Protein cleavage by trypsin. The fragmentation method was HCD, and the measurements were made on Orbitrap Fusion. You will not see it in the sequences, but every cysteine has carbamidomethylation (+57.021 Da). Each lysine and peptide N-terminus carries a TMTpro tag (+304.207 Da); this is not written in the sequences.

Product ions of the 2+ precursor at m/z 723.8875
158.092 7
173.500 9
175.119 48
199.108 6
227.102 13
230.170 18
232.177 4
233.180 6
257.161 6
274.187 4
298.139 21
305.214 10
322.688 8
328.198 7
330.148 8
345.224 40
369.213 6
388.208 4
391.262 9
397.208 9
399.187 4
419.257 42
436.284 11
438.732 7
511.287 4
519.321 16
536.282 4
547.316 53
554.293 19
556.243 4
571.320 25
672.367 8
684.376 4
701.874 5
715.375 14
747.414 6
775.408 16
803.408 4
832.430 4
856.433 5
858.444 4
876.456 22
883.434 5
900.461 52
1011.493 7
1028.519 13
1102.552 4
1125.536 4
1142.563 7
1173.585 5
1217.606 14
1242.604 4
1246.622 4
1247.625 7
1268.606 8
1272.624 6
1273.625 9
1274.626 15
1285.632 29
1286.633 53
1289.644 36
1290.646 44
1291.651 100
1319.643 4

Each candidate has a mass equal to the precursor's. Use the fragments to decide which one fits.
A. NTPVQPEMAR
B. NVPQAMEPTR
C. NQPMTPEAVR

Pick C, NQPMTPEAVR. A count of matched b and y ions gives 3 for A, 3 for B and 14 for C.

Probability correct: 99%
Fragment ions:
* 547.316 = b_2+
* 900.461 = y_8+
* 175.119 = y_1+
* 419.257 = b_1+
* 345.224 = y_3+
* 571.320 = y_5+
* 876.456 = b_5+
* 298.139 = int. PEA
* 554.293 = y_5-NH3+
* 519.321 = a_2+
* 775.408 = b_4+
* 715.375 = p-NH3++
* 227.102 = int. PE
* 1028.519 = y_9+
* 305.214 = intact tag
* 391.262 = a_1+
* 397.208 = int. PEAV
* 672.367 = y_6+
* 330.148 = int. PMT
* 328.198 = y_3-NH3+
* 158.092 = y_1-NH3+
* 1011.493 = y_9-NH3+
* 199.108 = int. TP
* 257.161 = y_2-NH3+
* 747.414 = a_4+
* 1173.585 = b_8+
* 883.434 = y_8-NH3+
* 274.187 = y_2+
* 399.187 = int. TPEA
* 803.408 = y_7+
* 556.243 = int. PMTPE
* 1102.552 = b_7+
* 858.444 = b_5-H2O+